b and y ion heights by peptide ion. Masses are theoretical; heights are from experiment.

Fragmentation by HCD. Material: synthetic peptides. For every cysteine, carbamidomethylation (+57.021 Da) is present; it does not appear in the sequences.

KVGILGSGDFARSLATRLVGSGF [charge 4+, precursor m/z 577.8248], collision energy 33
166.086	999	y(1)
223.108	365	y(2)
228.171	90	b(2)
285.192	32	b(3)
310.140	23	y(3)
367.161	18	y(4)
398.276	181	b(4)
511.360	64	b(5)
568.382	37	b(6)
577.328	318	b(17)^3
615.023	37	b(18)^3
648.046	81	b(19)^3
667.053	88	b(20)^3
667.881	43	y(13)^2
696.064	329	b(21)^3
715.071	844	b(22)^3
735.415	22	y(7)
741.415	94	y(14)^2
798.928	53	y(15)^2
827.439	150	y(16)^2
836.462	48	y(8)
870.955	42	y(17)^2
899.466	101	y(18)^2
907.500	33	y(9)

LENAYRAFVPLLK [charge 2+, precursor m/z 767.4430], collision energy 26
147.113	359	y(1)
260.197	438	y(2)
470.334	660	y(4)
532.780	133	b(9)^2
581.306	374	b(10)^2
637.848	162	b(11)^2
646.380	229	y(11)^2
1064.552	999	b(9)
1274.689	527	b(11)
1387.773	562	b(12)

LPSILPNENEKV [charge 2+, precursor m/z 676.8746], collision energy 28
118.086	11	y(1)
211.144	170	b(2)
246.181	98	y(2)
298.176	336	b(3)
375.224	19	y(3)
411.260	483	b(4)
415.206	54	y(7)^2
471.748	43	y(8)^2
489.267	42	y(4)
524.344	321	b(5)
528.290	6	y(9)^2
571.806	20	y(10)^2
618.309	28	y(5)
620.333	952	y(11)^2
621.397	9	b(6)
732.352	26	y(6)
735.440	12	b(7)
829.405	999	y(7)
864.483	23	b(8)
942.489	353	y(8)
978.525	20	b(9)
1055.573	104	y(9)
1107.568	98	b(10)
1142.605	265	y(10)
1235.663	6	b(11)
1239.658	46	y(11)

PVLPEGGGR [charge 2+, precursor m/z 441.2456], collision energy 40
175.119	685	y(1)
197.128	945	b(2)
232.140	44	y(2)
238.117	38	y(5)^2
286.643	231	y(6)^2
310.213	38	b(3)
346.183	371	y(4)
475.226	158	y(5)
572.279	999	y(6)
685.363	360	y(7)
784.431	147	y(8)

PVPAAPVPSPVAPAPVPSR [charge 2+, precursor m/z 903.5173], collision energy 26
197.128	64	b(2)
294.181	14	b(3)
359.204	33	y(3)
365.218	44	b(4)
436.255	327	b(5)
495.790	16	y(10)^2
533.308	17	b(6)
555.325	17	y(5)
587.833	119	y(12)^2
626.362	5	y(6)
632.377	69	b(7)
685.893	122	y(14)^2
721.412	86	y(15)^2
723.415	47	y(7)
756.930	4	y(16)^2
794.452	22	y(8)
805.457	999	y(17)^2
816.461	15	b(9)
854.991	32	y(18)^2
990.573	55	y(10)
1012.583	6	b(11)
1077.605	18	y(11)
1083.620	9	b(12)
1174.658	426	y(12)
1251.710	23	b(14)
1273.726	24	y(13)
1370.779	586	y(14)
1441.816	60	y(15)
1447.831	13	b(16)
1512.853	18	y(16)
1609.906	60	y(17)

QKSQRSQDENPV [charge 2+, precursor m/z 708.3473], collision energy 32
215.139	999	y(2)
329.182	49	y(3)
601.281	158	b(10)^2
649.808	44	b(11)^2
843.443	29	b(7)
958.470	83	b(8)
1087.513	99	b(9)
1159.534	164	y(10)
1201.556	384	b(10)